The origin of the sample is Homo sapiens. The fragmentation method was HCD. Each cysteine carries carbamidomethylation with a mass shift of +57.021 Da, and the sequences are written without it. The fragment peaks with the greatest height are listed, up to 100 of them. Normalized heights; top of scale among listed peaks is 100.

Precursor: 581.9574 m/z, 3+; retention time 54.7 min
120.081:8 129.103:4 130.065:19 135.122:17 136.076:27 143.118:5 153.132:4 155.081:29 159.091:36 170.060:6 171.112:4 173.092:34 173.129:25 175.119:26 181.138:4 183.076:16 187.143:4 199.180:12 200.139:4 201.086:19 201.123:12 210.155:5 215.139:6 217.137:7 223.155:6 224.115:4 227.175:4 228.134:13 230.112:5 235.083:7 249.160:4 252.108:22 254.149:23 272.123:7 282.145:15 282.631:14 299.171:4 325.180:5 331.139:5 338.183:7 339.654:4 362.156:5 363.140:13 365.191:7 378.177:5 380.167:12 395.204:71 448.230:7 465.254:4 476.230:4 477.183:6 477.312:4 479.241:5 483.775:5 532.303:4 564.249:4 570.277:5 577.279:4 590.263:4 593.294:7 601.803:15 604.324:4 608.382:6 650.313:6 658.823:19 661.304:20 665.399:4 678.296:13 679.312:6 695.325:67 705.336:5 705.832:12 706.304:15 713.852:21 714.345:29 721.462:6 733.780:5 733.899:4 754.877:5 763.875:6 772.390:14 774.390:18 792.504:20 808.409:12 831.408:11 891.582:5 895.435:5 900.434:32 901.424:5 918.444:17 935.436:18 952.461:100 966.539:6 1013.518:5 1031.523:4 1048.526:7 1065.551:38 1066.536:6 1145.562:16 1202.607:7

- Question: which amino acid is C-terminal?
  That is arginine (R).

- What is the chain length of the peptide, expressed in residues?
  Length: 15 residues.

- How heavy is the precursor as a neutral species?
  Result 1742.850 Da; calc: (m/z − 1.00728) × 3.

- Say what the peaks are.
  {"136.076": "Y immonium", "143.118": "int. AV-CO", "159.091": "W immonium", "171.112": "int. AV", "173.092": "a2", "173.129": "int. SL-CO", "175.119": "y1", "183.076": "b2-H2O", "200.139": "int. VQ-CO", "201.086": "b2", "201.123": "int. SL", "224.115": "int. NH-CO", "228.134": "int. VQ", "252.108": "int. NH", "282.145": "b3-H2O", "282.631": "y4-NH3^2", "299.171": "int. AVQ", "338.183": "y2", "339.654": "y5-NH3^2", "365.191": "int. NHI", "378.177": "y3-NH3", "380.167": "int. QNH", "395.204": "y3", "448.230": "y7^2", "564.249": "y4-NH3", "593.294": "y10-NH3^2", "601.803": "y10^2", "650.313": "y11-NH3^2", "658.823": "y11^2", "661.304": "b6-H2O", "678.296": "y5-NH3", "679.312": "b6", "695.325": "y5", "713.852": "y12-H2O^2", "714.345": "y12-NH3^2", "763.875": "y13-NH3^2", "772.390": "y13^2", "774.390": "b7-H2O", "808.409": "y6", "831.408": "b8-H2O", "895.435": "y7", "918.444": "b9-H2O", "935.436": "y8-NH3", "952.461": "y8", "1031.523": "b10-H2O", "1048.526": "y9-NH3", "1065.551": "y9", "1145.562": "b11-H2O", "1202.607": "y10"}

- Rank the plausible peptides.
  EAVQNHIGSLNWGYR
Probability: 0.99
Other candidates: none